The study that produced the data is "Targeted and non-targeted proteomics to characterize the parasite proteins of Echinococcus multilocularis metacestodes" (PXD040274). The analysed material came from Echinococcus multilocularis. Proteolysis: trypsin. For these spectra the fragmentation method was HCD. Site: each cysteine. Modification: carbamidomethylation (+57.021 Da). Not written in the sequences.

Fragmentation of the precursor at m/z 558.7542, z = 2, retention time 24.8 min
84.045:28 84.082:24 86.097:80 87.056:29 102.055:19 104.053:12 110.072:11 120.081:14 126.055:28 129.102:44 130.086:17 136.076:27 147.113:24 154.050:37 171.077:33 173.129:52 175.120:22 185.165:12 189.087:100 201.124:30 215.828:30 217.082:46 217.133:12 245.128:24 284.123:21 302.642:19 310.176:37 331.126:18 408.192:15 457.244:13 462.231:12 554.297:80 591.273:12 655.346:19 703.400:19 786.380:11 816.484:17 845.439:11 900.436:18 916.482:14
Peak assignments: y1 147.11, y2 310.18, y3 457.24, y4 554.30, y5 655.35, y6 786.38, y7 900.44, b2 217.08, b3 331.13, y1-18 129.10, y1-17 130.09, a2 189.09, int PF-28 217.13, int PF 245.13, int PFY 408.19, imm(E-18) 84.05, imm(K-17) 84.08, imm(N) 87.06, imm(E) 102.06, imm(M) 104.05, imm(F) 120.08, imm(Y) 136.08
Candidates, best first: {"SENMTPFYK": "99%"}
Mods: none
Formula: C50H73N11O16S
Precursor error: -1.7 ppm
Intensity explained: 58%
Cleavages seen: 7 of 8
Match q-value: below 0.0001
Protein match: 26S proteasome non-ATPase regulatory subunit 6 (EmuJ_000960400, A0A068YI69)
Taxon: Echinococcus multilocularis
Precursor neutral mass: 1115.494 Da
Order not fixed by the main ion series: S1-E2